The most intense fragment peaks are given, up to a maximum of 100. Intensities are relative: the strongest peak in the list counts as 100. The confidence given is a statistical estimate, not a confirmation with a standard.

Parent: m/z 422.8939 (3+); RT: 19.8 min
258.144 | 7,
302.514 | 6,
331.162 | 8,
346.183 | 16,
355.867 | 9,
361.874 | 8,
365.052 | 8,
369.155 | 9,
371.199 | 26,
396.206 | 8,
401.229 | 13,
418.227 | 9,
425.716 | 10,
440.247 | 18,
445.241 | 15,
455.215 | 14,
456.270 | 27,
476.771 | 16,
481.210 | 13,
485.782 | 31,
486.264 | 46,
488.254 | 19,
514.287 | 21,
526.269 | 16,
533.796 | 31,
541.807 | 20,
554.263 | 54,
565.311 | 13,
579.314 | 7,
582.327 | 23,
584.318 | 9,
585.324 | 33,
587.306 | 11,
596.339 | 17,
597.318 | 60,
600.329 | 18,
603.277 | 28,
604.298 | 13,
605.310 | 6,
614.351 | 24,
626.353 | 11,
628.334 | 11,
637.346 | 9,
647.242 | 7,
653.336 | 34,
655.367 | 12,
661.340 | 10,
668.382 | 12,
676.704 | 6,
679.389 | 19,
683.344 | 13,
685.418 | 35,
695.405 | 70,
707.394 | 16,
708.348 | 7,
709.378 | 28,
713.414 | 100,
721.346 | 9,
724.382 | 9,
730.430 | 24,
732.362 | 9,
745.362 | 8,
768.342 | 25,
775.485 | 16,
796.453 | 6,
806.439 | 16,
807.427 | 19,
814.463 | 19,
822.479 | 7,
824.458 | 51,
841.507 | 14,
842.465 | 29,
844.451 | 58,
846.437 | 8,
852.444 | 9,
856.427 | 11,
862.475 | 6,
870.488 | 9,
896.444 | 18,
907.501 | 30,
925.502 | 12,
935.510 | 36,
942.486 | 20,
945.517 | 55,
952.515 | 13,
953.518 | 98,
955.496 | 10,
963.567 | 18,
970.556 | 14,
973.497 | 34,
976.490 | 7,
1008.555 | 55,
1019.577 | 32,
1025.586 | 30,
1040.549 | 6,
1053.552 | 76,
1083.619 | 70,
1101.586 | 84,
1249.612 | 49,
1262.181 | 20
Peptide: KEIKDVKEMF
Match confidence: very strong, 99%
Chemical formula: C57H95N13O17S
Precursor error: -7.2 ppm
Bonds covered: 8 of 9
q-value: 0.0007
Protein: Disabled homolog 2 (DAB2, P98082)
Position in protein: 646-655
Species: Homo sapiens
Order not shown by the fragments: K1-E2
Fragment assignments: b2 258.14, b8-H2O²⁺ 476.77, b8²⁺ 485.78, int(VKEM) 488.25, y4 554.26, b5-H2O 596.34, b5-NH3 597.32, b5 614.35, y5 653.34, a6 685.42, b6-H2O 695.41, b6 713.41, y6 768.34, b7 841.51, y7 896.44, b8-NH3 953.52, b8 970.56, b9 1101.59

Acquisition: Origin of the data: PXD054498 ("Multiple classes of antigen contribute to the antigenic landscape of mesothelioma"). Sampled organism(s): Homo sapiens. Conditions of this sample: material: pleural effusion cells; clinical group: epithelioid malignant pleural mesothelioma; extract: HLA class I peptides (W6/32 immunoprecipitation). Protease digestion: not performed. The instrument in this experiment was Bruker Daltonics timsTOF series.